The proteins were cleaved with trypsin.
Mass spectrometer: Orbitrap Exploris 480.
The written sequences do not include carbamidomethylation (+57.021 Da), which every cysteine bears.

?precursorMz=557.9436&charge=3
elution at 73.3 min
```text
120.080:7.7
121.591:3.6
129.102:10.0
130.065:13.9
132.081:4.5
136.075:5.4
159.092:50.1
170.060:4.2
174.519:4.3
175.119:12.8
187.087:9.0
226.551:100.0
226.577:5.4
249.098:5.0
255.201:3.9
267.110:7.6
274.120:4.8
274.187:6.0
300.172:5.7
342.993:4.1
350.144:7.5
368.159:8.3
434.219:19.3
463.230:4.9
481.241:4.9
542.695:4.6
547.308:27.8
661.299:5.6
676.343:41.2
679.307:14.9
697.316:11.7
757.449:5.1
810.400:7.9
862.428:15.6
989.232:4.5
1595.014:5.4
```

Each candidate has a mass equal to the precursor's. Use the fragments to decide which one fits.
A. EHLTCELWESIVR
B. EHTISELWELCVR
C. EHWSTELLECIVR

Answer: B, EHTISELWELCVR. Per candidate, the matched b and y ions number 4 for A, 11 for B and 5 for C.

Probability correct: 0.99
Peak labels: 159.092 = imm W | 676.343 = y(5) | 547.308 = y(4) | 434.219 = y(3) | 862.428 = y(6) | 679.307 = b(6)-H2O | 175.119 = y(1) | 697.316 = b(6) | 368.159 = b(3) | 810.400 = b(7) | 267.110 = b(2) | 350.144 = b(3)-H2O | 274.187 = y(2) | 300.172 = int(LW) | 249.098 = b(2)-H2O | 481.241 = b(4) | 463.230 = b(4)-H2O | 274.120 = int(LC)